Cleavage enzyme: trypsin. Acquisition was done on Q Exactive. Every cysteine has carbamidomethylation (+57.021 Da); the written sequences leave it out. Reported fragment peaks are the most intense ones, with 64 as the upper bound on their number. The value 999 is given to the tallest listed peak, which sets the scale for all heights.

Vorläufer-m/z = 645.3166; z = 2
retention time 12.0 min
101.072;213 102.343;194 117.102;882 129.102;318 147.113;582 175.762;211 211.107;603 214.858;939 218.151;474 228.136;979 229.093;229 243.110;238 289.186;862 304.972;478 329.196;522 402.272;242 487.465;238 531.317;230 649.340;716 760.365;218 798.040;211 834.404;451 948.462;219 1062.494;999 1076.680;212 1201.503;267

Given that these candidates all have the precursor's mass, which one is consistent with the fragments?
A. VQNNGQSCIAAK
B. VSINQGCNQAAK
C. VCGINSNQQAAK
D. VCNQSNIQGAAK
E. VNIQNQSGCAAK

A, peptide VQNNGQSCIAAK.

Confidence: 99%
Ion assignments:
  147.113 y1 +K
  218.151 y2 +A
  289.186 y3 +A
  402.272 y4 +I
  649.340 y6 +SC
  834.404 y8 +GQ
  948.462 y9 +N
  1062.494 y10 +N
  228.136 b2 +VQ
  129.102 y1-H2O
  760.365 y7-NH3
  211.107 b2-NH3
  229.093 NN internal
  243.110 QN internal
  101.072 Q immonium